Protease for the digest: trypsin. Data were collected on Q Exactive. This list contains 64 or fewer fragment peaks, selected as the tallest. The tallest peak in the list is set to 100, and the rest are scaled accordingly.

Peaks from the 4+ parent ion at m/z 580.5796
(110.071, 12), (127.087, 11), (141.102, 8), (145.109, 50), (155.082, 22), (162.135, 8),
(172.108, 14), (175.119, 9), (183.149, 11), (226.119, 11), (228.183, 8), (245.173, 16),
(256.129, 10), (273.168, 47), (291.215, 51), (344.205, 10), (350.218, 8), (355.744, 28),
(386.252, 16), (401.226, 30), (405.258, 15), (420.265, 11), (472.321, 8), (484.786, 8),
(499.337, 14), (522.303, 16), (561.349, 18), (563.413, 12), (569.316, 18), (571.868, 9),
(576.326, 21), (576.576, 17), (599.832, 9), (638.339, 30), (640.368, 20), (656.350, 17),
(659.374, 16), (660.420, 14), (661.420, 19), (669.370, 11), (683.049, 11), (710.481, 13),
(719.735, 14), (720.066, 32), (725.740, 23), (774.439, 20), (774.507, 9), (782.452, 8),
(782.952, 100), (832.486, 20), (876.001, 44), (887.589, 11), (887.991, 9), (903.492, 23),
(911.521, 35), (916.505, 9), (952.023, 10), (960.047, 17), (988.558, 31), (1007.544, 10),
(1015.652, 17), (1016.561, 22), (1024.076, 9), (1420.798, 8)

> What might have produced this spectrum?
(itraq4)-QAGPASVPLRTEEEFK(itraq4)K(itraq4)
Probability: 99%

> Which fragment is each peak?
291.22,y1
563.41,y2
710.48,y3
355.74,y3++
420.27,y4++
484.79,y5++
599.83,y7++
782.95,y10++
522.30,y10+++
832.49,y11++
876.00,y12++
911.52,y13++
960.05,y14++
640.37,y14+++
988.56,y15++
659.37,y15+++
1024.08,y16++
683.05,y16+++
273.17,b1
344.21,b2
401.23,b3
569.32,b5
656.35,b6
669.37,y8-NH3++
774.44,y10-NH3++
638.34,b6-H2O
245.17,a1
576.33,precursor-NH3++++
127.09,internal GP-CO
155.08,internal GP
226.12,internal AGP
256.13,internal PAS
145.11,whole tag
576.58,precursor-NH3++++ 13C